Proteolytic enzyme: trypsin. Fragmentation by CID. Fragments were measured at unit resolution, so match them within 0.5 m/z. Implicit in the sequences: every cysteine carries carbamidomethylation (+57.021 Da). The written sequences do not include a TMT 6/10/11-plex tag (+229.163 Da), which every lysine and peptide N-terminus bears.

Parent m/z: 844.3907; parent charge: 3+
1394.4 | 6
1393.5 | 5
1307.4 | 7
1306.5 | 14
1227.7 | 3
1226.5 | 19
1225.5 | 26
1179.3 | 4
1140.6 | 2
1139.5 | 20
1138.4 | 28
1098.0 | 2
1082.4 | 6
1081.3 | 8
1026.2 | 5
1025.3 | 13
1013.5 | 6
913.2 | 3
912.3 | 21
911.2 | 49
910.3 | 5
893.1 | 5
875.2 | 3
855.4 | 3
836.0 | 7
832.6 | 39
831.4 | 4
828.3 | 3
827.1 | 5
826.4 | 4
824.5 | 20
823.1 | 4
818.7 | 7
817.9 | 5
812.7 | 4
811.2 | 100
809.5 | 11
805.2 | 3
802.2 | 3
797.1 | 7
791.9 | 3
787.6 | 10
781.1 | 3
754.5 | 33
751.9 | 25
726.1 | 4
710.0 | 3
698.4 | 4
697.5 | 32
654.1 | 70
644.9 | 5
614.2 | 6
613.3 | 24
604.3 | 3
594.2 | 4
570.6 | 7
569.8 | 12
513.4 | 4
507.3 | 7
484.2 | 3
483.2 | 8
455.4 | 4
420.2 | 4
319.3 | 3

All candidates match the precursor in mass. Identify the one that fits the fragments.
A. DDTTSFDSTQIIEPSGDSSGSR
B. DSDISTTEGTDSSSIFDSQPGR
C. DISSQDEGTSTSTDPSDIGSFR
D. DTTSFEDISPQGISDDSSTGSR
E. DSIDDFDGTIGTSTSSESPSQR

It's D: DTTSFEDISPQGISDDSSTGSR. Count the b and y ions that match: 4 for A, 3 for B, 2 for C, 17 for D and 1 for E.

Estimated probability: 0.99
Peak identities:
420.2 y4
594.2 y6
911.2 y9
1081.3 y11
1306.5 y13
654.1 y13^2
1393.5 y14
697.5 y14^2
910.3 b6
1025.3 b7
1138.4 b8
569.8 b8^2
1225.5 b9
613.3 b9^2
754.5 b12^2
1098.0 b19-H2O^2
811.2 y16^2 or b13^2
912.3 y9 iso1
1026.2 b7 iso1
1082.4 y11 iso1
1139.5 b8 iso1
1226.5 b9 iso1
1307.4 y13 iso1
1394.4 y14 iso1